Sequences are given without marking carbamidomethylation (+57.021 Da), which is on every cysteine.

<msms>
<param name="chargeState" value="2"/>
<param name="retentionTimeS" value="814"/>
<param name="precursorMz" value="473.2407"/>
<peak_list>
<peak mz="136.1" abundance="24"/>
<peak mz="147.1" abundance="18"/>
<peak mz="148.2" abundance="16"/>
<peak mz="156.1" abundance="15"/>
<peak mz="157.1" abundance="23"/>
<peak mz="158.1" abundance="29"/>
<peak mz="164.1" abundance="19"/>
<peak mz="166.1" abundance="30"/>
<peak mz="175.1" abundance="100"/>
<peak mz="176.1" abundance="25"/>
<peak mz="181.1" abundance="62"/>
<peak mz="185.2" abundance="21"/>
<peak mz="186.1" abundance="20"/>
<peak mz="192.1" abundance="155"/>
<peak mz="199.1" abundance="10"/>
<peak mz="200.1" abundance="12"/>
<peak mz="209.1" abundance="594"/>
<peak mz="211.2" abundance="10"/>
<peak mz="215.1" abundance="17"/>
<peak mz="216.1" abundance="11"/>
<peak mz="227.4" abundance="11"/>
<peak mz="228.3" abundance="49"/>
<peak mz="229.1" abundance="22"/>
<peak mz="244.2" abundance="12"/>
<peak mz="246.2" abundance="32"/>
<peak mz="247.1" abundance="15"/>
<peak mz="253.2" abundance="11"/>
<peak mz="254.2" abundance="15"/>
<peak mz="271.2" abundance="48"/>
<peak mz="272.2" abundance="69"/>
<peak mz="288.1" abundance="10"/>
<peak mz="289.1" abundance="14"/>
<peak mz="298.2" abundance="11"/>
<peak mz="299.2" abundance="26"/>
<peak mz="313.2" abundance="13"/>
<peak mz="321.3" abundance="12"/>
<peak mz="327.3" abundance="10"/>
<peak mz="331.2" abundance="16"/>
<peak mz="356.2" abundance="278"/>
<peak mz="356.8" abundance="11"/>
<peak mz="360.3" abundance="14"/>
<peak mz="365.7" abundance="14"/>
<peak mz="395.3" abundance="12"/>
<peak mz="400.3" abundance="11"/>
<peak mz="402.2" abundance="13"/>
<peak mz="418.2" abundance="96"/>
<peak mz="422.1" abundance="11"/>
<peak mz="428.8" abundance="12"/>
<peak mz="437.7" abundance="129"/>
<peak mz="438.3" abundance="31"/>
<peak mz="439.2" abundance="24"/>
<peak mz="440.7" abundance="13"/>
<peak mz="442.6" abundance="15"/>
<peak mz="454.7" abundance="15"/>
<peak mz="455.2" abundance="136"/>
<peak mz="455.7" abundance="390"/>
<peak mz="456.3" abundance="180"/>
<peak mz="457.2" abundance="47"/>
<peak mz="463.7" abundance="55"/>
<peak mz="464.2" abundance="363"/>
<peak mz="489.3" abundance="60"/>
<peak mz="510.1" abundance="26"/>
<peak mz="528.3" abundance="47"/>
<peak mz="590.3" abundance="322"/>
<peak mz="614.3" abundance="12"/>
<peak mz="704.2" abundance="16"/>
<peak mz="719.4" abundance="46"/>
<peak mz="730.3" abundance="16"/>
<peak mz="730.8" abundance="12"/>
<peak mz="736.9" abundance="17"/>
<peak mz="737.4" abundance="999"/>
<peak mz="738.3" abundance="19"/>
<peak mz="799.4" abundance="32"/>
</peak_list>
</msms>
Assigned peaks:
418.2: y4
489.3: y5
590.3: y6
737.4: y7
437.7: y8(2+)
209.1: b2
356.2: b3
457.2: b4
528.3: b5
799.4: b8
719.4: y7-H2O
192.1: b2-NH3
181.1: a2
464.2: parent-H2O(2+)
738.3: y7 iso1
Assignment: AHFTAPSSK
Match confidence: 99%
Close rivals: none in contention
Formula: C42H64N12O13
Calculated mass: 944.4716 Da
Precursor mass error: -5.0 ppm
Protein: KOW domain-containing protein (AB1Y20_018822, A0AB34JSG5)
Protein's organism: Prymnesium parvum
Observed mass: 944.467 Da

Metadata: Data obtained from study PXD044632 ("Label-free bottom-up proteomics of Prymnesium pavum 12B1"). The sample derives from Prymnesium parvum. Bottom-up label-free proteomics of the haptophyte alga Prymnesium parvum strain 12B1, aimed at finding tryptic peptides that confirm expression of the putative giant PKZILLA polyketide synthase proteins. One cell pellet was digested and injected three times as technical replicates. Experimental condition: strain: 12B1; material: lyophilized cell pellet; extract: tryptic peptides (urea/SDS lysate). The proteins had been digested by trypsin. Tandem mass spectra were obtained on Orbitrap Fusion by means of CID fragmentation. Fragments were measured at unit resolution, so match them within 0.5 m/z.